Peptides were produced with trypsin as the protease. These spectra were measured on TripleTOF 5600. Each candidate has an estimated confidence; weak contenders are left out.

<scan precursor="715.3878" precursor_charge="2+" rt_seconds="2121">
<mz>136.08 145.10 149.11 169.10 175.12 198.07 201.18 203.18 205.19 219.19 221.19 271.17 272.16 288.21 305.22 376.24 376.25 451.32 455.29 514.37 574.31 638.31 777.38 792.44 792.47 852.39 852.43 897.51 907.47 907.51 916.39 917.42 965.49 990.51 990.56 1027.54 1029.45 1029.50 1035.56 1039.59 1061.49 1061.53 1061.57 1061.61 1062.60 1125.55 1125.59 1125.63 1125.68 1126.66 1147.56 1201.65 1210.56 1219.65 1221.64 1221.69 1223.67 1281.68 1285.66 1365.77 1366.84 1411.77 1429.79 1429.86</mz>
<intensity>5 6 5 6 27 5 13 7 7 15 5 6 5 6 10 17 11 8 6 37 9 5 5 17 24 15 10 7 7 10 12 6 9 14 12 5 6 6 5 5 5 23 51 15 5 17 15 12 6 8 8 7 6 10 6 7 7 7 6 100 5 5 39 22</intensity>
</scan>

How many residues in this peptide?
Residue count: 9.

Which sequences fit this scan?
  [+304.2054]-AM[+15.9949]DYDLLLR 99%

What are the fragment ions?
175.12 is y1 | 288.21 is y2 | 514.37 is y4 | 792.47 is y6 | 907.47 is y7 | 376.25 is b1 | 638.31 is b3 | 916.39 is b5 | 1029.50 is b6 | 271.17 is y2-NH3 | 574.31 is b3-CH4SO | 965.49 is b6-CH4SO | 136.08 is immonium Y | 305.22 is tag ion